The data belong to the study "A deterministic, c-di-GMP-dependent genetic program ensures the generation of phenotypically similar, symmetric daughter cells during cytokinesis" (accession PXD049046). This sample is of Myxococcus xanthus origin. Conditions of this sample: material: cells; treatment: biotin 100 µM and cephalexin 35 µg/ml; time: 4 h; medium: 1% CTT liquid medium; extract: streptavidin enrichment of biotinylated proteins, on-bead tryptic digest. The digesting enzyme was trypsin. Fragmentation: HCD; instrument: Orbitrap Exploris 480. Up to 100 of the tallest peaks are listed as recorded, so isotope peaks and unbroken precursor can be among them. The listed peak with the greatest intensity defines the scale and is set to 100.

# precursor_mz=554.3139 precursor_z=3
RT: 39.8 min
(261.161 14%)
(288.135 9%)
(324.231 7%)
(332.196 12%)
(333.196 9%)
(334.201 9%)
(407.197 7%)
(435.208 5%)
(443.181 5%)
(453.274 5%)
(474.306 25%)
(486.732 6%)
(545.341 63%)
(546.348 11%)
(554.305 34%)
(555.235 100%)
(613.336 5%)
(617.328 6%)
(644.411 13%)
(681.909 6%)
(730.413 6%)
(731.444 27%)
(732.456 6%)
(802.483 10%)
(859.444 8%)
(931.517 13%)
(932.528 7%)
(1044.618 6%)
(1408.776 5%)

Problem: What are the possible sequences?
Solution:
1. ASFTPLLEASVASVLR (confidence 0.99)

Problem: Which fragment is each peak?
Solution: 288.135 b3-H2O, 324.231 int(PLL), 407.197 b4, 453.274 int(PLLE), 474.306 y4, 545.341 y5, 546.348 y5 M+1, 617.328 b6, 644.411 y6, 730.413 b7, 731.444 y7, 802.483 y8, 859.444 b8, 931.517 y9, 932.528 y9 M+1, 1044.618 y10

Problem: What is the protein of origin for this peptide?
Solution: Winged helix DNA-binding domain-containing protein (BHS09_15110, A0AAE6G019), residues 95 to 110.